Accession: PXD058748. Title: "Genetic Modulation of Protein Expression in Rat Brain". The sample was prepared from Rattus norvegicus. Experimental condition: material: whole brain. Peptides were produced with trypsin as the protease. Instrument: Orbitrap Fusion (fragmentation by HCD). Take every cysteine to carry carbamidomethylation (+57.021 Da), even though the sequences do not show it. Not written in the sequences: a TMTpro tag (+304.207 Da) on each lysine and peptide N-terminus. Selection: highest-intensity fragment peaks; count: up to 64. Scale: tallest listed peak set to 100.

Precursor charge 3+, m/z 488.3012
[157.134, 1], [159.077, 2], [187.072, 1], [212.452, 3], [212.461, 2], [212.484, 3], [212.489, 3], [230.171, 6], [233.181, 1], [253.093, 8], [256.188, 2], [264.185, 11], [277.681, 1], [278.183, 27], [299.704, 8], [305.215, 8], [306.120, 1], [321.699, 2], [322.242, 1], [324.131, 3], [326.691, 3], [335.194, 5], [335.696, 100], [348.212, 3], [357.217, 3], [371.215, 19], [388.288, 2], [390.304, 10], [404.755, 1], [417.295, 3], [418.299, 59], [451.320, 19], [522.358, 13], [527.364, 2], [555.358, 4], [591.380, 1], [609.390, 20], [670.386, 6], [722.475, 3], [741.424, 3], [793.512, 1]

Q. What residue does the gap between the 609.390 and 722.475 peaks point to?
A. Gap: 113.085 | Match: leucine or isoleucine (L/I) | Residue mass: 113.084

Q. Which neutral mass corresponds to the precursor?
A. First m/z − 1.00728, then × 3: 1461.882 Da.

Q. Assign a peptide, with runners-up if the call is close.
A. LHDALSAK
Estimated confidence: 99%

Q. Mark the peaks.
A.
451.32: y1
522.36: y2
609.39: y3
722.48: y4
793.51: y5
418.30: b1
555.36: b2
278.18: b2^2+
670.39: b3
335.70: b3^2+
741.42: b4
371.22: b4^2+
591.38: y3-18
326.69: b3-18^2+
390.30: a1
527.36: a2
159.08: int(SA)
187.07: int(DA)
253.09: int(HD)
324.13: int(HDA)
305.22: whole tag

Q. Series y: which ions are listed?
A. y1, y2, y3, y4 and y5.

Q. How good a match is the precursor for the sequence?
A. Calculated m/z 488.3006 implies an error of +1.2 ppm.

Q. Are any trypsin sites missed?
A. None present.